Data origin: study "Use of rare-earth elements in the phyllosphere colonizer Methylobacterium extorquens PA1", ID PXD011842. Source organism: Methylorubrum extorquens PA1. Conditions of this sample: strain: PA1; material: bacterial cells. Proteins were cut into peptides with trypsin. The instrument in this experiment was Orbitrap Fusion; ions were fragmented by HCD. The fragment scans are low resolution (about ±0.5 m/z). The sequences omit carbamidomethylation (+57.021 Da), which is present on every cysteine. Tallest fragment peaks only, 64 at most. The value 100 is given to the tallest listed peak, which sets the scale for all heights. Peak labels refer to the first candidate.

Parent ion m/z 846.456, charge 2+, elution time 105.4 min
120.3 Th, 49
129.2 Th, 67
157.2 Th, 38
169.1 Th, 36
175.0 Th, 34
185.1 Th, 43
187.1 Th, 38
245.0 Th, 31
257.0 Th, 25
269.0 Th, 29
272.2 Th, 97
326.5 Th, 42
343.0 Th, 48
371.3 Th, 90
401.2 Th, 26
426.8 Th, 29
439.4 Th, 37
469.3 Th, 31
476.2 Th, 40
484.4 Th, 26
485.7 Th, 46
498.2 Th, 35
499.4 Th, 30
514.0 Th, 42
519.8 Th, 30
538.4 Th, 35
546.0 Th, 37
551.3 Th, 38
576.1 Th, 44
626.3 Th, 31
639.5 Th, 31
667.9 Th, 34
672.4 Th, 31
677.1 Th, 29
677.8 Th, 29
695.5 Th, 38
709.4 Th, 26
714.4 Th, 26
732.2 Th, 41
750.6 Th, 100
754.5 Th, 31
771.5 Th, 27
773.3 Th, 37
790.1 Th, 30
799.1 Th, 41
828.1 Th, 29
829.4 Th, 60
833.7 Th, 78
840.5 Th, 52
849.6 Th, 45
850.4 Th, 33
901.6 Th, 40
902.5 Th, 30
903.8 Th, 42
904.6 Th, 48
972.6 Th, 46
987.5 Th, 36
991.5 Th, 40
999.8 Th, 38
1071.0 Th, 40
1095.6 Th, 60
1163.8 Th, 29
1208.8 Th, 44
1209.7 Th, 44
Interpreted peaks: y4 at 551.3, y7 +GAA at 750.6, y8 +V at 849.6, y10 +DM at 1095.6, y11 +L at 1208.8, b2 +GV at 157.2, b3 +D at 272.2, b4 +V at 371.3, b5 +I at 484.4, a2 or y1-H2O at 129.2
Candidate peptides:
- GVDVILDMVGAAYLQK (prob. 0.99)
Calculated mass: 1690.8964 Da; Cleavages seen: 8 of 15; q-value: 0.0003; Precursor neutral mass: 1690.897 Da